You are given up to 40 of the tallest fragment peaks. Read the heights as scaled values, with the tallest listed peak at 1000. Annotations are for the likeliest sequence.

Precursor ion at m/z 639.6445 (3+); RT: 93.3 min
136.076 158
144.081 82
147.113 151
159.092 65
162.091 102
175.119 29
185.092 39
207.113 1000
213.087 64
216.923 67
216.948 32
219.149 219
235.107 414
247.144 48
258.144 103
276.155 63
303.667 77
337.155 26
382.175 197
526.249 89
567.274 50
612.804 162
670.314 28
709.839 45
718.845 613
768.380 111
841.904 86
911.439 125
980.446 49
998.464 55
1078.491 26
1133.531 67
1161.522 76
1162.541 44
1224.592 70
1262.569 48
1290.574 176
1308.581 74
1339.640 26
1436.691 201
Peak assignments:
imm Y: 136.076
y1: 147.113
imm W: 159.092
int PD-28: 185.092
a2: 207.113
int PD: 213.087
int FV-28: 219.149
b2: 235.107
int FV: 247.144
y2-18: 258.144
y2: 276.155
b3: 382.175
y4: 526.249
y9^2+: 612.804
y10^2+: 670.314
y11-18^2+: 709.839
y11^2+: 718.845
y6: 768.380
y13^2+: 841.904
y9: 1224.592
y10: 1339.640
y11: 1436.691
Possible identities:
* SFFVPDWNRLESYEK 99%
Mods: none
Chemical formula: C90H125N21O26
Monoisotopic mass: 1915.9105 Da
Matched intensity: 77%
Bonds covered: 9 of 14
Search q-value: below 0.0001

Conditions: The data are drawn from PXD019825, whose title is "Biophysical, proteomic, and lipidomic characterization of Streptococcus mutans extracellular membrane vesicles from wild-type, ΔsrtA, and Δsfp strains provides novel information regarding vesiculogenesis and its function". Species sampled: Streptococcus mutans serotype C. Sample details: material: cytoplasmic membrane; medium: Terleckyj defined medium; genotype: wild type. The sample was digested using trypsin. The instrument used was Q Exactive HF.